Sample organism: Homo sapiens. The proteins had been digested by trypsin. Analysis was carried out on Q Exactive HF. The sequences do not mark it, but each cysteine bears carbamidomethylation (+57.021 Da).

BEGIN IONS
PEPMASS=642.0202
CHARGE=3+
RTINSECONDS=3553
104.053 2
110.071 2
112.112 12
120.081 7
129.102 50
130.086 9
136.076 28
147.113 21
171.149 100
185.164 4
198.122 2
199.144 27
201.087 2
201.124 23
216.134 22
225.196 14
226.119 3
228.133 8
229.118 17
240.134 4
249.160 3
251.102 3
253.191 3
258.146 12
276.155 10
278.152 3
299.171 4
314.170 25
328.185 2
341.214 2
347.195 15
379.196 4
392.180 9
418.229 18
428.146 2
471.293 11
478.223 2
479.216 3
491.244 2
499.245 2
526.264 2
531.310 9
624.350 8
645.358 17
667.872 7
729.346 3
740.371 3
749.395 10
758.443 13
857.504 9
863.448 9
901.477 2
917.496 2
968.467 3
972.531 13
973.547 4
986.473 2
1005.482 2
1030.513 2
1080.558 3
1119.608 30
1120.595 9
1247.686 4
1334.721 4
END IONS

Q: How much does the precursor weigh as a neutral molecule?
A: The expression (m/z − 1.00728) × 3 evaluates to 1923.039 Da.

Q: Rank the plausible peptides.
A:
1. VVDIYSKFDVINLAAEK (near certain)

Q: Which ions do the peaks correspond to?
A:
  120.081 imm F
  129.102 y1-H2O
  130.086 y1-NH3
  136.076 imm Y
  147.113 y1
  171.149 a2
  198.122 internal-SK-H2O
  199.144 b2
  201.087 internal-AE
  201.124 internal-DI-CO
  216.134 internal-SK
  228.133 internal-IN
  229.118 internal-DI
  251.102 internal-YS
  258.146 y2-H2O
  276.155 y2
  299.171 internal-NLA
  314.170 b3
  328.185 internal-VDI
  347.195 y3
  379.196 internal-YSK
  392.180 internal-DIY
  418.229 y4
  479.216 internal-DIYS
  526.264 internal-YSKF
  531.310 y5
  624.350 y11++
  645.358 y6
  667.872 y12++
  749.395 y13++
  758.443 y7
  857.504 y8
  863.448 y15++
  972.531 y9
  1119.608 y10
  1247.686 y11
  1334.721 y12

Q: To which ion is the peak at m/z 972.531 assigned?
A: The ion observed at m/z 972.531 is y9. It represents the last 9 residues (DVINLAAEK), charge 1+.

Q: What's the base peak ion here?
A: The ion a2 gives the peak at m/z 171.149; it corresponds to the first 2 residues (VV), charge 1+, minus CO.

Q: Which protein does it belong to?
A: 5'-AMP-activated protein kinase subunit gamma-1 (PRKAG1, P54619), residues 237 to 253 (not unique: other genes encoding it, 1).

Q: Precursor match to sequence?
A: Compared with the calculated m/z (642.0191), the error amounts to +1.8 ppm.